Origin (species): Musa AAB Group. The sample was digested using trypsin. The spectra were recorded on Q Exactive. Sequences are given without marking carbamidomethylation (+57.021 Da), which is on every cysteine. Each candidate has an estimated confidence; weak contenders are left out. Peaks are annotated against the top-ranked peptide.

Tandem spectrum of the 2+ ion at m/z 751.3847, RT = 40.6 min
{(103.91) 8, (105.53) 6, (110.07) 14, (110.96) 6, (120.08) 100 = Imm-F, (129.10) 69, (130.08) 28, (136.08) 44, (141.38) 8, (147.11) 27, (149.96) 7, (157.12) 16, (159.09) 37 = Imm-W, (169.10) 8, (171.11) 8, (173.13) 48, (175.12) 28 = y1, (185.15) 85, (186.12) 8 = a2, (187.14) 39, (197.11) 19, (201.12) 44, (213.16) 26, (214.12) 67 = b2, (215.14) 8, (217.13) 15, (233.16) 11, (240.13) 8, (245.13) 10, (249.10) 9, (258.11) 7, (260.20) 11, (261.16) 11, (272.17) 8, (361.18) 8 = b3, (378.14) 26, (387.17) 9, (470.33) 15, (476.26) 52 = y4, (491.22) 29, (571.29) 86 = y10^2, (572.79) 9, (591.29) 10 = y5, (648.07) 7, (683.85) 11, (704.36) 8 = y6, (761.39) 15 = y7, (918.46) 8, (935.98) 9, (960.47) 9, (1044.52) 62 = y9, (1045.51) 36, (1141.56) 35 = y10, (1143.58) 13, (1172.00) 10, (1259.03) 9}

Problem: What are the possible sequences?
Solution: VNFPPWGIDFPGR 98%

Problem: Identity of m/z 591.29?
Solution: m/z 591.29 is due to y5, that is, the last 5 residues (DFPGR), charge 1+.

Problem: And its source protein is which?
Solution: (wild Malaysian banana) hypothetical protein (GSMUA_67980.1, A0A804I289, Musa acuminata), residues 53 to 65 (shared; other genes: 1).